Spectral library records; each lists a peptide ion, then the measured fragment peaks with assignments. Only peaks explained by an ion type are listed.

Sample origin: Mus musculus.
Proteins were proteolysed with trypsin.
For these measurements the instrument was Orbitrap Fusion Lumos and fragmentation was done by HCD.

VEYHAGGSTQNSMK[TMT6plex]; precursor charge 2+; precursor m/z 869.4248
  1138.573, 10000 y9+
  1209.609, 9268 y10+
  376.276, 2742 y1+
  501.246, 2688 a4+
  1081.551, 2415 y8+
  301.130, 2292 internal-YH
  273.135, 2230 internal-YH-CO
  529.240, 2223 b4+
  230.170, 1990 whole tag
  708.391, 1989 y4+
  594.348, 1987 y3+
  673.839, 1902 y11++
  937.498, 1763 y6+
  209.103, 1730 internal-HA
  229.118, 1708 b2+
  507.316, 1378 y2+
  1024.531, 1346 y7+
  1346.666, 1257 y11+
  572.283, 1176 a5+
  836.449, 1132 y5+
  600.279, 1110 b5+
  181.108, 1052 internal-HA-CO
  372.166, 981 internal-YHA
  1121.549, 974 y9-NH3+
  136.076, 843 Imm-Y
  430.172, 822 internal-EYH
  755.369, 798 y12++
  1191.602, 745 y10-H2O+
  664.834, 602 y11-H2O++
  1120.560, 464 y9-H2O+
  412.164, 454 internal-EYH-H2O
  639.287, 441 b6-H2O+
  201.123, 396 a2+
Confidence: 99%

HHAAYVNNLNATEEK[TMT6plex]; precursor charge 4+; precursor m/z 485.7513
  376.276, 10000 y1+
  505.319, 8228 y2+
  580.263, 6284 b5+
  634.361, 5693 y3+
  230.170, 5186 whole tag
  136.076, 5112 Imm-Y
  275.125, 4875 b2+
  417.200, 4338 b4+
  735.409, 2832 y4+
  679.331, 2700 b6+
  328.152, 2484 b3-H2O+
  616.351, 2224 y3-H2O+
  793.374, 2166 b7+
  229.093, 2152 internal-NN
  907.416, 1890 b8+
  552.268, 1754 a5+
  346.163, 1699 b3+
  209.103, 1165 b4++
  717.398, 1074 y4-H2O+
  454.212, 1026 b8++
  228.134, 990 internal-NL
  806.446, 961 y5+
  280.141, 941 internal-HAA
  920.488, 934 y6+
  244.157, 904 y2-H2O++
  359.203, 884 y4-H2O++
  788.434, 840 y5-H2O+
  200.139, 823 internal-NL-CO
  342.178, 765 internal-NNL
  397.191, 757 b7++
  443.204, 753 internal-HAAY
  203.103, 707 internal-TE-CO
  445.699, 596 b8-NH3++
  213.087, 595 internal-TE-H2O
  231.098, 591 internal-TE
  214.119, 569 internal-VN
  651.336, 538 a6+
Confidence: 99%

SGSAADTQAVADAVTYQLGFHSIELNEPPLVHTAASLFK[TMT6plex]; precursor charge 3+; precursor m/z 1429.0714
  1103.641, 10000 y8+
  1509.899, 9951 y12+
  966.582, 7114 y7+
  865.534, 6787 y6+
  723.460, 5098 y4+
  755.955, 4893 y12++ M+1
  794.497, 4827 y5+
  523.344, 4136 y2+
  376.275, 4050 y1+
  755.453, 3857 y12++
  230.170, 3384 whole tag
  636.428, 2783 y3+
  285.119, 2703 b4-H2O+
  1412.847, 2654 y11+
  789.337, 2493 b9+
  407.265, 2380 internal-PPLV
  258.108, 2319 internal-AAD
  214.082, 2307 b3-H2O+
  1202.708, 2249 y9+
  771.327, 2170 b9-H2O+
  416.177, 2096 internal-ADTQ
  230.113, 1935 internal-TQ
  308.197, 1809 internal-PPL
  374.167, 1787 b5+
  471.184, 1713 b6-H2O+
  700.289, 1616 b8-H2O+
  356.156, 1600 b5-H2O+
  232.092, 1567 b3+
  303.129, 1552 b4+
  544.323, 1532 internal-PPLVH
  489.194, 1416 b6+
  357.177, 1357 internal-ELN
  1491.885, 1318 y12-H2O+
  572.230, 1225 b7-H2O+
  327.130, 1193 internal-DTQ-H2O
  718.299, 1165 b8+
  345.140, 1146 internal-DTQ
  590.241, 1087 b7+
  1085.632, 1042 y8-H2O+
  301.150, 1018 internal-TQA
  467.224, 1006 internal-HSIE
  341.145, 999 internal-NEP
  543.319, 985 y8-H2O++
  1638.942, 946 y13+
  870.395, 939 b10-H2O+
  359.156, 886 internal-AADT
Confidence: 99%